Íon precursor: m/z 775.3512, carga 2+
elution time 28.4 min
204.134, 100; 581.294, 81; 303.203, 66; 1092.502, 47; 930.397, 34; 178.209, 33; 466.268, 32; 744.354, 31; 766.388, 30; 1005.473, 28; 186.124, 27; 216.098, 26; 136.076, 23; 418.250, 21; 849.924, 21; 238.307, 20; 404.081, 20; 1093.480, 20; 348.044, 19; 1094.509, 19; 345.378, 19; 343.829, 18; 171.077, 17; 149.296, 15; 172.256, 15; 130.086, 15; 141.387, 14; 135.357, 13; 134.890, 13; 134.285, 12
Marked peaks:
| m/z | ion |
|---|---|
| 204.134 | y2 |
| 303.203 | y3 |
| 466.268 | y4 |
| 581.294 | y5 |
| 744.354 | y6 |
| 1005.473 | y9 |
| 1092.502 | y10 |
| 130.086 | y1-NH3 |
| 186.124 | y2-H2O |
| 216.098 | NT internal |
| 136.076 | immonium Y |
Candidate sequences:
- GANTNSGGFYN(+0.98)YVGK, probability 0.98
Modifications: deamidation on N11
Calculated monoisotopic mass: 1548.6845 Da
Mass error: +2.2 ppm
Share of listed intensity explained: 56%
Cleavages seen: 7 of 14
Protein match: Endonuclease/exonuclease/phosphatase (Fjoh_0074, A5FNW0)
Species: Flavobacterium johnsoniae
Residues the ladder does not order: G1-N5, G7-F9, G14-K15

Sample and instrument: Taxonomy: Flavobacterium johnsoniae UW101. Sample details: strain: UW101; extract: SDS-PAGE gel bands, trypsin digest. Digested with trypsin. These spectra were measured on Orbitrap Fusion Lumos.